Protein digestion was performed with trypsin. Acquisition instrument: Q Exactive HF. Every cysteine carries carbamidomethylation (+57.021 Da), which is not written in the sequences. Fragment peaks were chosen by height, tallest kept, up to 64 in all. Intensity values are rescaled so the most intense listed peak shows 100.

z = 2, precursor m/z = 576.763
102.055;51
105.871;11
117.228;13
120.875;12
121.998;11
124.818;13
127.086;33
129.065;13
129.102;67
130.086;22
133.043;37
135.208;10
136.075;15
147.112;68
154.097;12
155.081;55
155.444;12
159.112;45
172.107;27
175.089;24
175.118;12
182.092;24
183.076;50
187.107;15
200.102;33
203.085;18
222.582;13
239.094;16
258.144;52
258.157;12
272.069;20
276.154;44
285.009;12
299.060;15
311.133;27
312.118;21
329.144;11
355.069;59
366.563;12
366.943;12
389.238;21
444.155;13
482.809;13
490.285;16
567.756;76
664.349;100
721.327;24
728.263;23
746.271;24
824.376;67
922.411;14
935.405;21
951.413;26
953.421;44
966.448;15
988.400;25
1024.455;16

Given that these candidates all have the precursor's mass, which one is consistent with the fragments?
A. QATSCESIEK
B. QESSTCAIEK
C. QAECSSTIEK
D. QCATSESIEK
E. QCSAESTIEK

Answer: C (QAECSSTIEK). Totals of matched b and y ions: 6 for A, 4 for B, 10 for C, 4 for D and 5 for E.

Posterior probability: 0.99
Peaks accounted for: {"imm. E": 102.055, "y1-H2O": 129.102, "y1-NH3": 130.086, "imm. C(cam)": 133.043, "y1": 147.112, "a2": 172.107, "b2-H2O": 182.092, "b2-NH3": 183.076, "b2": 200.102, "y2-H2O": 258.144, "y2": 276.154, "b3-H2O": 311.133, "b3-NH3": 312.118, "b3": 329.144, "y3": 389.238, "y4": 490.285, "parent-H2O(2+)": 567.756, "y6": 664.349, "b7-H2O": 746.271, "y7": 824.376, "y8-H2O": 935.405, "y8": 953.421, "b9-H2O": 988.400, "y9": 1024.455}